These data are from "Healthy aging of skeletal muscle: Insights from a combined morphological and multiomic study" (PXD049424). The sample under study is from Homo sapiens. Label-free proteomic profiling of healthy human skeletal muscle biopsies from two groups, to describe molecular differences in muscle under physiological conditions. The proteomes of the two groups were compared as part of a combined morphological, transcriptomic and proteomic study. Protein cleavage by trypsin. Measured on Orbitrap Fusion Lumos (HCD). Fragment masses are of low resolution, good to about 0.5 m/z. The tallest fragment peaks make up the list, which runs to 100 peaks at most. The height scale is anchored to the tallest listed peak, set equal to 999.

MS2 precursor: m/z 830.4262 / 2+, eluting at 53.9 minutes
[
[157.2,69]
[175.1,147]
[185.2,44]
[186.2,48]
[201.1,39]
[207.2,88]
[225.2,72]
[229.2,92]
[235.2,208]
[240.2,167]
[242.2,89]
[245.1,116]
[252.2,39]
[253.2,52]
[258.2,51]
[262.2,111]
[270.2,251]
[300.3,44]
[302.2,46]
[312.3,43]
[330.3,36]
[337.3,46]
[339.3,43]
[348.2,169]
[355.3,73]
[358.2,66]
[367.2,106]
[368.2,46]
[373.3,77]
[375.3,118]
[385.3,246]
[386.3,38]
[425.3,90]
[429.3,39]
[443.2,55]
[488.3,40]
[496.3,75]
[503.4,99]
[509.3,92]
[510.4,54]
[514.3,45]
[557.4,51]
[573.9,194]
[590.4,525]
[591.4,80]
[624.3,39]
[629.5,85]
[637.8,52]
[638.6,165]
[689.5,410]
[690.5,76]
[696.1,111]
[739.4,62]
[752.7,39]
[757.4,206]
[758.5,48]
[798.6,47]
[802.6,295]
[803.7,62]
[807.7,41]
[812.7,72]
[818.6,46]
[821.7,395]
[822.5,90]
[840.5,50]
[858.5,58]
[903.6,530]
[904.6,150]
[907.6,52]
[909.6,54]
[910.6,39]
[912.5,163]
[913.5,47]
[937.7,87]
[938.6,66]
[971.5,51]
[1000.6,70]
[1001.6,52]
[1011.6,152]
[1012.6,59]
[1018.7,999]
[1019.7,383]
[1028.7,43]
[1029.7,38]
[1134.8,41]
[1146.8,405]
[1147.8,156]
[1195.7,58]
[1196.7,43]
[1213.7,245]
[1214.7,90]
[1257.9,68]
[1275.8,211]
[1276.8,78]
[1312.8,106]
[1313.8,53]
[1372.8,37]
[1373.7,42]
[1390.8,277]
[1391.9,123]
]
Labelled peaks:
b(1)	157.2
y(1)	175.1
a(2)	242.2
y(2)-NH3	245.1
b(2)-H2O	252.2
b(2)-NH3	253.2
y(2)	262.2
b(2)	270.2
y(3)-NH3	358.2
b(3)-H2O	367.2
y(3)	375.3
b(3)	385.3
b(3) isotope	386.3
b(4)-H2O	496.3
y(4)	503.4
b(4)	514.3
y(10)++	573.9
y(5)	590.4
y(5) isotope	591.4
b(5)-H2O	624.3
y(11)-H2O++	629.5
y(11)++	638.6
y(6)	689.5
y(6) isotope	690.5
y(12)++	696.1
b(6)-H2O	739.4
b(6)	757.4
b(6) isotope	758.5
y(7)	802.6
y(7) isotope	803.7
prec-H2O++	821.7
b(7)-H2O	840.5
b(7)	858.5
y(8)	903.6
y(8) isotope	904.6
b(8)	971.5
y(9)-H2O	1000.6
y(9)	1018.7
y(9) isotope	1019.7
y(10)	1146.8
y(10) isotope	1147.8
y(11)	1275.8
y(11) isotope	1276.8
y(12)-H2O	1372.8
y(12)	1390.8
y(12) isotope	1391.9
Plausible peptides: {"[+27.9949]-QLDEKDTLVSQLSR": "85%"}
Modified residues: formylation on the N-terminus | Elemental formula: C69H118N20O27 | Theoretical neutral mass: 1658.8475 Da | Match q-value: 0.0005 | From protein: Myosin-1 (MYH1, P12882) | Position in protein: 1294-1307 | Measured neutral mass: 1658.838 Da